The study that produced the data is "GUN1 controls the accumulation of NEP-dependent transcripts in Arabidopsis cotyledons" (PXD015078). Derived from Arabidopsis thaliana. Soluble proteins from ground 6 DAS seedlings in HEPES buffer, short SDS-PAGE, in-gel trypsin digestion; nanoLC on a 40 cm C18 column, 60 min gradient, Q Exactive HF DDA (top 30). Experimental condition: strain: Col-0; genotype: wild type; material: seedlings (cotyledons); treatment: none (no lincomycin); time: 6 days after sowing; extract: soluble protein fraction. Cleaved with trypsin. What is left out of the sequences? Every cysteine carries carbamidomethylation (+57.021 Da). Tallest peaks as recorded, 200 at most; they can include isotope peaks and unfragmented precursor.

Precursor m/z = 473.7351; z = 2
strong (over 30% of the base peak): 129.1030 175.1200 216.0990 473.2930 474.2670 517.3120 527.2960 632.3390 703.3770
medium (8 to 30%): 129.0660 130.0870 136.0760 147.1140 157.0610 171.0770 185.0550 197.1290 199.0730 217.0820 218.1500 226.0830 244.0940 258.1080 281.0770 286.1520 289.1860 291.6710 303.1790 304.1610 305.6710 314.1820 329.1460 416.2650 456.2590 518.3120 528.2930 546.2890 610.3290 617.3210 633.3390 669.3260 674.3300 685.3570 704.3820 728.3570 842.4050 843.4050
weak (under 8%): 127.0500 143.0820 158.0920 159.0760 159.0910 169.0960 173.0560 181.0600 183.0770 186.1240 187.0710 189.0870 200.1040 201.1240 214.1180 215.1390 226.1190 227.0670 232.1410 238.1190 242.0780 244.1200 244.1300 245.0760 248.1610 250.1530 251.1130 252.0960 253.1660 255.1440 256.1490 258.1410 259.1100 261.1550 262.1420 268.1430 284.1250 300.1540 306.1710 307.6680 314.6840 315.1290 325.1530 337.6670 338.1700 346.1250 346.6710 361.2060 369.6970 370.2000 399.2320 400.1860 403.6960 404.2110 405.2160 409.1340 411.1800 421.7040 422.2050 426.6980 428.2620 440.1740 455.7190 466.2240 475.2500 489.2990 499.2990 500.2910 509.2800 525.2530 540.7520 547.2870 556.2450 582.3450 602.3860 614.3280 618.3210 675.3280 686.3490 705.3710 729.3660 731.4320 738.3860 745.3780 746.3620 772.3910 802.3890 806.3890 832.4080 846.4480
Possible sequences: {"NEADTLQR": 0.99}
PTMs: none
Chemical formula: C37H63N13O16
Calculated monoisotopic mass: 945.4516 Da
Mass error: +4.3 ppm
Cleavages seen: 6 of 7
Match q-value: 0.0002
Observed mass: 945.456 Da
Order not shown by the fragments: N1-E2
What each peak is: y1 (175.1200), y2 (303.1790), y3 (416.2650), y4 (517.3120), y5 (632.3390), y6 (703.3770), b2 (244.0940), b3 (315.1290), y1-NH3 (158.0920), y2-NH3 (286.1520), y4-H2O (499.2990), y4-H2O²⁺ (250.1530), y5-H2O (614.3280), y5-H2O²⁺ (307.6680), y6-NH3 (686.3490), b2-H2O (226.0830), b2-NH3 (227.0670), a2 (216.0990), y4 13C (518.3120), y5 13C (633.3390), y6 13C (704.3820)